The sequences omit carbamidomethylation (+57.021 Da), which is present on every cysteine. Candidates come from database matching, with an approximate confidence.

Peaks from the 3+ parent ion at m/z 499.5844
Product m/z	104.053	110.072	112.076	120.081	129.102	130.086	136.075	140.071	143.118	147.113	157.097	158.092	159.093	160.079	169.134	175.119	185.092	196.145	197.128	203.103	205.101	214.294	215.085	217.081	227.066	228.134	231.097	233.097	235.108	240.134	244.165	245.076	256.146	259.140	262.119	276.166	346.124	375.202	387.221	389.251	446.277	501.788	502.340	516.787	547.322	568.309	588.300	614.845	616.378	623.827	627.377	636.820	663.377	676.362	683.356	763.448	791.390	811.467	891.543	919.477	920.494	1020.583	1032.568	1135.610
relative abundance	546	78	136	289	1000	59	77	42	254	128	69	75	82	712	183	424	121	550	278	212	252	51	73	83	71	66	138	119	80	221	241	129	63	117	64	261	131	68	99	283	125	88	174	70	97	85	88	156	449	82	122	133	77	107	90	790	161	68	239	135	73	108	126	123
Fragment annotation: 104.05 [imm M], 120.08 [imm F], 158.09 [y1-NH3], 175.12 [y1], 203.10 [internal TE-CO], 205.10 [a2], 215.09 [b2-H2O], 217.08 [internal ED-CO], 227.07 [internal ED-H2O], 228.13 [internal NL], 231.10 [internal TE], 233.10 [b2], 245.08 [internal ED], 259.14 [y2-NH3], 262.12 [internal FN], 276.17 [y2], 346.12 [internal TED], 375.20 [internal FNL], 389.25 [y3], 446.28 [y7²⁺], 501.79 [y8-H2O²⁺], 568.31 [y9²⁺], 616.38 [y5], 623.83 [y10-H2O²⁺], 683.36 [y11²⁺], 763.45 [y6], 891.54 [y7], 1020.58 [y8], 1135.61 [y9]
Putative IDs:
  MTEDEKFNLITR: 99%
Calculated mass: 1495.7341 Da
Precursor mass error: -1.8 ppm
Matched intensity: 48%
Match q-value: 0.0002
Measured neutral mass: 1495.731 Da
Order not fixed by the main ion series: N8-L9

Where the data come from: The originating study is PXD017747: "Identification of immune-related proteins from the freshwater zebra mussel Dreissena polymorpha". The sample derives from Dreissena polymorpha. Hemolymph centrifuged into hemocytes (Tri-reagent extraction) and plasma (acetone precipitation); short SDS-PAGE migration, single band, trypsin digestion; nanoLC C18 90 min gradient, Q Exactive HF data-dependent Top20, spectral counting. Digestion of the proteins employed trypsin. The spectra were recorded on Q Exactive HF.